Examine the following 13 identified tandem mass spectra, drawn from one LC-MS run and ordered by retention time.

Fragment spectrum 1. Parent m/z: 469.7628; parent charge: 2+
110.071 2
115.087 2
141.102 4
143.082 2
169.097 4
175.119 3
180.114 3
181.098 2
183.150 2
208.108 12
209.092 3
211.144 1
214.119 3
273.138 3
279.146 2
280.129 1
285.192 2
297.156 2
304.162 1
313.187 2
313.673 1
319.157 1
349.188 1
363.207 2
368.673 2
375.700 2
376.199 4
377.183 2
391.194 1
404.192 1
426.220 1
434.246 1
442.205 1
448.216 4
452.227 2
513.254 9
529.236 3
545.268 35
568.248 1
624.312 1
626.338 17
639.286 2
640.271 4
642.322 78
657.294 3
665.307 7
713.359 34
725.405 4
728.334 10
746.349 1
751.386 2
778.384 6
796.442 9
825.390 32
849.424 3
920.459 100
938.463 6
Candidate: AAAVLSHNR [90%]
Fragment matches:
immonium H: 110.07
a2+: 115.09
b2+: 143.08
y1+: 175.12
b3+: 214.12
a4+: 285.19
b4+: 313.19
y5++: 313.67
y6++: 363.21
y3+: 426.22
y8++: 434.25
y4+: 513.25
y5+: 626.34
y6+: 725.41
y7+: 796.44

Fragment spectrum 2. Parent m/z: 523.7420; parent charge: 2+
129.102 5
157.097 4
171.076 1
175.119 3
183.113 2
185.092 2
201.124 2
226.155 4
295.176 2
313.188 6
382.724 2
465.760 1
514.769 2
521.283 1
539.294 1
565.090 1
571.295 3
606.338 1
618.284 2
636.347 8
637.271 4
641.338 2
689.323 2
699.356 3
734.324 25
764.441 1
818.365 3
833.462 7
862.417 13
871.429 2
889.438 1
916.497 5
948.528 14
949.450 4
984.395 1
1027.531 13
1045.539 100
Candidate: EVEAGDAAER [90%]
Fragment matches:
y1+: 175.12
a2+: 201.12
y6+: 618.28
y7+: 689.32
y8+: 818.37

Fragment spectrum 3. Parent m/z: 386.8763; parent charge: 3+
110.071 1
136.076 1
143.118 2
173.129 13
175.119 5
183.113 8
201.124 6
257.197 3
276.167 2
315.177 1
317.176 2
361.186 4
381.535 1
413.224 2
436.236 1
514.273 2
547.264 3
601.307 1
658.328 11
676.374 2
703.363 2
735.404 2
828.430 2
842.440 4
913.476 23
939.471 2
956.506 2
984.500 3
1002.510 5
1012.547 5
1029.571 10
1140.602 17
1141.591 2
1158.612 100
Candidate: EVARRWGER [99%]
Fragment matches:
y1+: 175.12
a2+: 201.12
y3+: 361.19
y4+: 547.26
y5+: 703.36
y6-NH3+: 842.44
y7-NH3+: 913.48
a8+: 956.51
b8+: 984.50
y8-NH3+: 1012.55
y8+: 1029.57
precursor+: 1158.61
Probably co-isolated: TVEGIGSTHTR, 3+, precursor 386.54. Ions: y2+ 276.17, y3+ 413.22, y4+ 514.27, y5+ 601.31, y6+ 658.33, y8+ 828.43

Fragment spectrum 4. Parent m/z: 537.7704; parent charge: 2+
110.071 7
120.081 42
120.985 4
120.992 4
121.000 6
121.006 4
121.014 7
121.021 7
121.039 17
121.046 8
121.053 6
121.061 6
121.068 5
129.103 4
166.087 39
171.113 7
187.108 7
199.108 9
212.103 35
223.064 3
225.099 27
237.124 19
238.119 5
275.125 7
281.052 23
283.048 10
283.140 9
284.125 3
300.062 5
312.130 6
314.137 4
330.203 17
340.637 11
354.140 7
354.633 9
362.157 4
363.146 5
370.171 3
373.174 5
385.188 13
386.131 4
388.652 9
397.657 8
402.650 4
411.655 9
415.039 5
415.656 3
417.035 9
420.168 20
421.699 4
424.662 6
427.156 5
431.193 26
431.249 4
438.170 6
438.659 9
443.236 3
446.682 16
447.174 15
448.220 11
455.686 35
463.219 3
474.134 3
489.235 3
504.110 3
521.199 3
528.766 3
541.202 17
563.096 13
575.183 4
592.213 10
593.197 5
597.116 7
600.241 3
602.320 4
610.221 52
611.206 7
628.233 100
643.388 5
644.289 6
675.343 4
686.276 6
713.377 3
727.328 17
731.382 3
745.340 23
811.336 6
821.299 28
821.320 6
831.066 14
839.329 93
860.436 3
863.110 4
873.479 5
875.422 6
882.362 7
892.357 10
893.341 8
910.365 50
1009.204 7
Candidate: HHSPGQTPTL [90%]
Fragment matches:
immonium H: 110.07
b2+: 275.13
b6-NH3++: 314.14
y3+: 330.20
b3+: 362.16
b7++: 373.17
b8++: 421.70
y4+: 431.25
b9-H2O++: 463.22
precursor-H2O++: 528.77
b6+: 644.29
y7+: 713.38
b7-H2O+: 727.33
b7+: 745.34
Probably co-isolated: SHSDNSPNAF, 2+, precursor 538.23. Ions: y1+ 166.09, b2+ 225.10, y2+ 237.12, b3+ 312.13, b4+ 427.16, y4+ 448.22, b5+ 541.20, b6+ 628.23, b8+ 839.33, b9+ 910.37

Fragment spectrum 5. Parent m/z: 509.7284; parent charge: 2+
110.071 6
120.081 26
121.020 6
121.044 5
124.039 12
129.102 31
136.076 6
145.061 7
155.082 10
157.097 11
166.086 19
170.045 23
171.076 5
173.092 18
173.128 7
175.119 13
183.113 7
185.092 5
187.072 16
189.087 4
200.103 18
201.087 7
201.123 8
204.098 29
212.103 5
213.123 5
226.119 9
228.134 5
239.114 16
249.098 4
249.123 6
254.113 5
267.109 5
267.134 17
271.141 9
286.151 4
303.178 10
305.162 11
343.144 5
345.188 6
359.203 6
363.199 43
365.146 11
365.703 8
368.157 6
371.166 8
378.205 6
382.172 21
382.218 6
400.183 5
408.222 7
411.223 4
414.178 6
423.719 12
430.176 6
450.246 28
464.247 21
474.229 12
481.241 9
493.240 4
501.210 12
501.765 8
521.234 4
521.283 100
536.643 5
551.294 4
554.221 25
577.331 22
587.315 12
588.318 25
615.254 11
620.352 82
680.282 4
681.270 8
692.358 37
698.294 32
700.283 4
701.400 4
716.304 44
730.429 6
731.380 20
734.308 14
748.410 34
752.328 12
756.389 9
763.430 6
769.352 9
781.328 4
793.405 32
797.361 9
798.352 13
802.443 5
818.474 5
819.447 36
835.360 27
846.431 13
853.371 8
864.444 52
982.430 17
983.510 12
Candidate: THEGEPTTF [90%]
Fragment matches:
immonium H: 110.07
immonium F: 120.08
y1+: 166.09
b2+: 239.11
y2-H2O+: 249.12
y2+: 267.13
b3+: 368.16
precursor-NH3++: 501.21
b5+: 554.22
b7-H2O+: 734.31
b7+: 752.33
b8-H2O+: 835.36
b8+: 853.37
Probably co-isolated: EAAQVAFQR, 2+, precursor 510.27. Ions: y1+ 175.12, b2+ 201.09, y2+ 303.18, b4+ 400.18, y3+ 450.25, y4+ 521.28, y5+ 620.35, y6+ 748.41, y7+ 819.45

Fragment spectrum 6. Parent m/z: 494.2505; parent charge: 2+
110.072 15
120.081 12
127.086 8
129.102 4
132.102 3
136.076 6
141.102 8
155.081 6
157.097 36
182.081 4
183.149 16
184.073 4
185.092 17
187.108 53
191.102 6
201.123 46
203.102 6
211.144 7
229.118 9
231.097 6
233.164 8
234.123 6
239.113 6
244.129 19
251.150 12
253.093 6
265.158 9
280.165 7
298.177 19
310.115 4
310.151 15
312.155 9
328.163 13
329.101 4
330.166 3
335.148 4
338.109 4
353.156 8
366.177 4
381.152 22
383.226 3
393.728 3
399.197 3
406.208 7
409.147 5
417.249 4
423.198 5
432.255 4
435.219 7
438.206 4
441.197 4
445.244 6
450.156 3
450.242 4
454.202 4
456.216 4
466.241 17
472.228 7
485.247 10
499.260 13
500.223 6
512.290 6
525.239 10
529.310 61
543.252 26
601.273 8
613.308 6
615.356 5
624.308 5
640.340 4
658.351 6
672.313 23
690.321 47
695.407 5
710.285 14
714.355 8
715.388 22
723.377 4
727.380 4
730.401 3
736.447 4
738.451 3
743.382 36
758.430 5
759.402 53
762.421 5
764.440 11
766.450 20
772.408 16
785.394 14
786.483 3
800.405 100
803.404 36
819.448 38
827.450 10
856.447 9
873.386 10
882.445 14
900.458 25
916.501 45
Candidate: SPLFSQHTA [99%]
Fragment matches:
immonium H: 110.07
immonium F: 120.08
a2+: 157.10
b2+: 185.09
y2+: 191.10
b3-H2O+: 280.17
b3+: 298.18
y3-H2O+: 310.15
y3+: 328.16
internal SQH-H2O: 335.15
internal SQH: 353.16
b7++: 399.20
a4+: 417.25
y4-H2O+: 438.21
b4+: 445.24
internal SQHT: 454.20
y4+: 456.22
precursor-H2O++: 485.25
internal FSQH: 500.22
y5-H2O+: 525.24
y5+: 543.25
y6-H2O+: 672.31
y6+: 690.32
y7-H2O+: 785.39
y7+: 803.40
y8-H2O+: 882.45
y8+: 900.46

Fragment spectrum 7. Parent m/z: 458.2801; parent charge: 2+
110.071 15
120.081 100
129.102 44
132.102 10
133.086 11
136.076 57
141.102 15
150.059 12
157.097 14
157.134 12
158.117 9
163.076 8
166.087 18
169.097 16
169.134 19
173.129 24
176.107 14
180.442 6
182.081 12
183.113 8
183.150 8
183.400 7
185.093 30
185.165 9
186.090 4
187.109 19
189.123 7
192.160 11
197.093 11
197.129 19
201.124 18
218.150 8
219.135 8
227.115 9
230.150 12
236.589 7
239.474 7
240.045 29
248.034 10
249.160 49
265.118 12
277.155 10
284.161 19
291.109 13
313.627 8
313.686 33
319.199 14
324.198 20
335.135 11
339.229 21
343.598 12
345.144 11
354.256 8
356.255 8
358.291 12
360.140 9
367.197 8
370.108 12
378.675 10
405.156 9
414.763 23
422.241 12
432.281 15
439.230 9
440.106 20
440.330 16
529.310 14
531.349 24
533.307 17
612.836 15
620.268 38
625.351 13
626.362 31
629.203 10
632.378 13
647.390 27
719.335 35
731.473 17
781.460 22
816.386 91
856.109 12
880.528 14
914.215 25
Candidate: SPSIVLTKA [90%]
Fragment matches:
a2+: 157.10
b2+: 185.09
y2-NH3+: 201.12
y2+: 218.15
y3+: 319.20
b4-H2O+: 367.20
y8++: 414.76
y4+: 432.28
y5+: 531.35
y7+: 731.47

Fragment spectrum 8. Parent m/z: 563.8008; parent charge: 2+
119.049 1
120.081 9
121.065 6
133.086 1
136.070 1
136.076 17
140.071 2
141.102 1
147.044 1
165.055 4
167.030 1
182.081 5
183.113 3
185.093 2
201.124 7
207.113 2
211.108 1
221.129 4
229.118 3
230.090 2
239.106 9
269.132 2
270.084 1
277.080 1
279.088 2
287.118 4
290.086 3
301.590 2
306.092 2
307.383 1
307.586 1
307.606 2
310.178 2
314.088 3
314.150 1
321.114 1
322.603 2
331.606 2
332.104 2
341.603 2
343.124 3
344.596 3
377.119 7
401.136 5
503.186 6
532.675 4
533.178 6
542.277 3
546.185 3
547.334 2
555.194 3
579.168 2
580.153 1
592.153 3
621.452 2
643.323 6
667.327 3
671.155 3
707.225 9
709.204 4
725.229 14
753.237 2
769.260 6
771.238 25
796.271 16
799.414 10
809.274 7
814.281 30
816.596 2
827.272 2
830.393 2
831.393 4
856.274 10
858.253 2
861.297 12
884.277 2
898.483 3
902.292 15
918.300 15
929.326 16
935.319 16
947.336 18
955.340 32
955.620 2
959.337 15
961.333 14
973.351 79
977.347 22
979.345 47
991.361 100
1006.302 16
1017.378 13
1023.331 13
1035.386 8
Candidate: EVVGVTGVVHM [90%]
Fragment matches:
a2+: 201.12
b2-H2O+: 211.11
b2+: 229.12
y2+: 287.12
b3-H2O+: 310.18
y5+: 542.28
y6+: 643.32
y8+: 799.41
y9+: 898.48

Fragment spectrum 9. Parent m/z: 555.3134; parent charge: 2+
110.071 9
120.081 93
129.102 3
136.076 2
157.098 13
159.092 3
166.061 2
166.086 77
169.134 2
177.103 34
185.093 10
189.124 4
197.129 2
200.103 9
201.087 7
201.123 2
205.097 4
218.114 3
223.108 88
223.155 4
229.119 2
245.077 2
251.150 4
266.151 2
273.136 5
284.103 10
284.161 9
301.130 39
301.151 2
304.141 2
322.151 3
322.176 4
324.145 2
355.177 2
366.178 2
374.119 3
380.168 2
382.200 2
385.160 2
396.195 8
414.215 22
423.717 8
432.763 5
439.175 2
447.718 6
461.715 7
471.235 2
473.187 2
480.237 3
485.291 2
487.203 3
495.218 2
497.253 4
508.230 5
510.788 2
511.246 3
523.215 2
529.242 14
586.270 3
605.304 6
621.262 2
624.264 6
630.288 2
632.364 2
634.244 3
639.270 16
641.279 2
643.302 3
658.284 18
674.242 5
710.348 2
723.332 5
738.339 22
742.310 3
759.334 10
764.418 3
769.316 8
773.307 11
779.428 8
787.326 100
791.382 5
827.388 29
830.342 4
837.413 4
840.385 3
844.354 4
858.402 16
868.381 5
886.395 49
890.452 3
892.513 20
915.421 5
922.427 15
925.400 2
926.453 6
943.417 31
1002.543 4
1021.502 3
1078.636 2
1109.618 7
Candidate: KPKMFFIQA [90%]
Fragment matches:
immonium F: 120.08
y2-H2O+: 200.10
y2-NH3+: 201.09
y2+: 218.11
b4+: 485.29
b8++: 510.79
b5+: 632.36
b6+: 779.43
b7+: 892.51
precursor+: 1109.62
Probably co-isolated: YHIDEEVGF, 2+, precursor 554.75. Ions: y1+ 166.09, y2+ 223.11, b2+ 301.13, y3+ 322.18, b3+ 414.22, b4+ 529.24, b5+ 658.28, b6+ 787.33, b7+ 886.40, b8+ 943.42

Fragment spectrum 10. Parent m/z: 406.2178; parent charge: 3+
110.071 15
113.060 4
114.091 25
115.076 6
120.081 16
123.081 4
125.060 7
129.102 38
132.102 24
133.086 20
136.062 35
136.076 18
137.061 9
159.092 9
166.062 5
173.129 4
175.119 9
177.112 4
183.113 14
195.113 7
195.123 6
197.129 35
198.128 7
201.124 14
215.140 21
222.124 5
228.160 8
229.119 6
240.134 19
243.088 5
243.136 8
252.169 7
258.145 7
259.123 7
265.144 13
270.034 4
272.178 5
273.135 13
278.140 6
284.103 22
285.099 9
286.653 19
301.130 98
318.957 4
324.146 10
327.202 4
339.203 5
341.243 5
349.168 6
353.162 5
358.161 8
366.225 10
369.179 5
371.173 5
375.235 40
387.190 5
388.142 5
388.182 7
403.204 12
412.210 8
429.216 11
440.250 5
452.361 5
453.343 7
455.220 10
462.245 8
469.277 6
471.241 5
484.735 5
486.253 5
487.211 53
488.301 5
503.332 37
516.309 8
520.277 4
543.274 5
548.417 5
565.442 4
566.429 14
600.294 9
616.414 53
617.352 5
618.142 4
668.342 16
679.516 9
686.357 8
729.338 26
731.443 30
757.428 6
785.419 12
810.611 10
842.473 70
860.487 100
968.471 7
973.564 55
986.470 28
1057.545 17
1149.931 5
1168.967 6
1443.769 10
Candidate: YHWLEKEVI [99%]
Fragment matches:
immonium H: 110.07
y1-H2O+: 114.09
y1+: 132.10
immonium Y: 136.08
immonium W: 159.09
a2+: 273.14
b2+: 301.13
internal EKE-H2O: 369.18
internal EKE: 387.19
b6++: 429.22
b7-H2O++: 484.74
internal EKEV: 486.25
b3+: 487.21
b8++: 543.27
b4+: 600.29
y5+: 617.35
b5+: 729.34
b7-H2O+: 968.47
b7+: 986.47

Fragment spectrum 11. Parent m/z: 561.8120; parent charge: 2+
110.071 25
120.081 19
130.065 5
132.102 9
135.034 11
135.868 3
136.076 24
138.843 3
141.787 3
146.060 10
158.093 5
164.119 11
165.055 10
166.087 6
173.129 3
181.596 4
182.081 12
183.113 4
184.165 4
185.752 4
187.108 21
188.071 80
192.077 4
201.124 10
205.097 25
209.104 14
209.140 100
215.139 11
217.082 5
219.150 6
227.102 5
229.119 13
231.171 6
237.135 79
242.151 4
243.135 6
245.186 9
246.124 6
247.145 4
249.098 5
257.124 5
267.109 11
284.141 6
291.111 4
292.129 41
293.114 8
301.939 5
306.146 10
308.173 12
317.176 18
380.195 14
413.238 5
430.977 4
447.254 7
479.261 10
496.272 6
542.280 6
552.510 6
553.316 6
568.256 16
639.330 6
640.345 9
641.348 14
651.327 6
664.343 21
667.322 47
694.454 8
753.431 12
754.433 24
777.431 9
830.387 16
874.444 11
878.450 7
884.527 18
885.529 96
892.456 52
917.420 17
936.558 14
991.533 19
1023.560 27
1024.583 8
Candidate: EHIVGQLDVL [98%]
Fragment matches:
immonium H: 110.07
y1+: 132.10
y2+: 231.17
b2-H2O+: 249.10
b2+: 267.11
b3+: 380.20
b4+: 479.26
b9++: 496.27
b6+: 664.34
b7+: 777.43
b8-H2O+: 874.44
b8+: 892.46
b9+: 991.53
Probably co-isolated: AHVMEVYSW, 2+, precursor 561.26. Ions: y1+ 205.10, b2+ 209.10, y2+ 292.13, b3+ 308.17, b5+ 568.26, b6+ 667.32, b7+ 830.39, b8+ 917.42

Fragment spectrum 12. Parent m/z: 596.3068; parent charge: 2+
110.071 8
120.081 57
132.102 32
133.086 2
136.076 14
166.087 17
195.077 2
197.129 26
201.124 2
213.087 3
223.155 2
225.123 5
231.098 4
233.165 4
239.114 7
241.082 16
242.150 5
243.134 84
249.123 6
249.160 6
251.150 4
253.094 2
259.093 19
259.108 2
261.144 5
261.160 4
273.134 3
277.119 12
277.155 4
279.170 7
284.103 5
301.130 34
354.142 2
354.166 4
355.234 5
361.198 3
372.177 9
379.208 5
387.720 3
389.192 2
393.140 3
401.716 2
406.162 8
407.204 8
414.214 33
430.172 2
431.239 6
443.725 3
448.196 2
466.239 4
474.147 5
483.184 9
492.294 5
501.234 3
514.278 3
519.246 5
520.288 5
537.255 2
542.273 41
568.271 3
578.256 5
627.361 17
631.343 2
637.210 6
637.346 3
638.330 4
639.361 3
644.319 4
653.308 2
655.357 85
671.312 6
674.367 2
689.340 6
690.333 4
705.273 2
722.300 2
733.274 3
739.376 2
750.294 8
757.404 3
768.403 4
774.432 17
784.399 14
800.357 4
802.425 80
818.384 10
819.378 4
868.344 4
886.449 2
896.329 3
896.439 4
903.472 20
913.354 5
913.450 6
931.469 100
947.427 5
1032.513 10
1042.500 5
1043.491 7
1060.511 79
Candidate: YHLQLFEEL [99%]
Fragment matches:
immonium H: 110.07
immonium F: 120.08
y1+: 132.10
immonium Y: 136.08
internal HL-CO: 223.16
internal EE-CO: 231.10
internal LF-CO: 233.17
internal EE-H2O: 241.08
internal LQ: 242.15
y2-H2O+: 243.13
internal FE-CO: 249.12
internal HL: 251.15
internal EE: 259.09
internal FE-H2O: 259.11
y2+: 261.14
internal LF: 261.16
a2+: 273.13
internal FE: 277.12
b2+: 301.13
internal LQL: 355.23
y3-H2O+: 372.18
internal HLQ: 379.21
b6++: 401.72
internal FEE: 406.16
b3+: 414.21
b7++: 466.24
internal HLQL: 492.29
a4+: 514.28
y4-H2O+: 519.25
y4+: 537.26
b4+: 542.27
a5+: 627.36
b5-H2O+: 637.35
b5-NH3+: 638.33
b5+: 655.36
a6+: 774.43
b6+: 802.43
a7+: 903.47
b7-H2O+: 913.45
b7+: 931.47
a8+: 1032.51
b8-H2O+: 1042.50
b8-NH3+: 1043.49
b8+: 1060.51
Probably co-isolated: YNDEDIYLF, 2+, precursor 596.26. Ions: y1+ 166.09, y2+ 279.17, b3+ 393.14, b5+ 637.21, b6+ 750.29, b7+ 913.35

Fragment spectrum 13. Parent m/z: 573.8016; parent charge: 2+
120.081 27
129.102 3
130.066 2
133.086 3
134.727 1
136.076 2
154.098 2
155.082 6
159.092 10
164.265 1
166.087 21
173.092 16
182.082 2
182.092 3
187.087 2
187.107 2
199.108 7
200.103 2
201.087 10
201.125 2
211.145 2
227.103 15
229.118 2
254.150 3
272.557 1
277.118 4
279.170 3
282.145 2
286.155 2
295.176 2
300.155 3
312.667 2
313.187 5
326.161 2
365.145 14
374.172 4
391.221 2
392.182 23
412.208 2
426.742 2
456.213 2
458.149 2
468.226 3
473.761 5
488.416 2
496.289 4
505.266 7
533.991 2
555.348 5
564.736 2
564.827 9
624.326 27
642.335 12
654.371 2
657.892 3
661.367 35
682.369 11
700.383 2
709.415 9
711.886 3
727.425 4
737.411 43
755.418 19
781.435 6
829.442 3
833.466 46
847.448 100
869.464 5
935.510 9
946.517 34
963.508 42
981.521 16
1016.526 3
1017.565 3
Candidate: EAVWRLPEF [99%]
Fragment matches:
immonium F: 120.08
immonium W: 159.09
y1+: 166.09
a2+: 173.09
internal PE-CO: 199.11
b2+: 201.09
internal LP: 211.15
internal PE: 227.10
y2-H2O+: 277.12
b3-H2O+: 282.15
internal VW: 286.16
b3+: 300.16
b5-H2O++: 312.67
y3-H2O+: 374.17
y3+: 392.18
b7++: 426.74
b4-H2O+: 468.23
y7++: 473.76
internal RLPE: 496.29
y4+: 505.27
b5-H2O+: 624.33
b5+: 642.34
y5+: 661.37
a6+: 727.43
b6-H2O+: 737.41
b6+: 755.42
y6-H2O+: 829.44
y6+: 847.45
y7+: 946.52
b8-H2O+: 963.51
b8+: 981.52

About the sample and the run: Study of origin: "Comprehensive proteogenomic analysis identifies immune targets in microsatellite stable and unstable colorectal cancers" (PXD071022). Source species: Homo sapiens. Sample conditions: material: primary tumor tissue (colon); clinical group: colorectal adenocarcinoma; extract: HLA class I peptides (W6/32 immunoprecipitation). The peptides under study were measured in the absence of a protease digestion step. Instrument for these spectra: Orbitrap Ascend.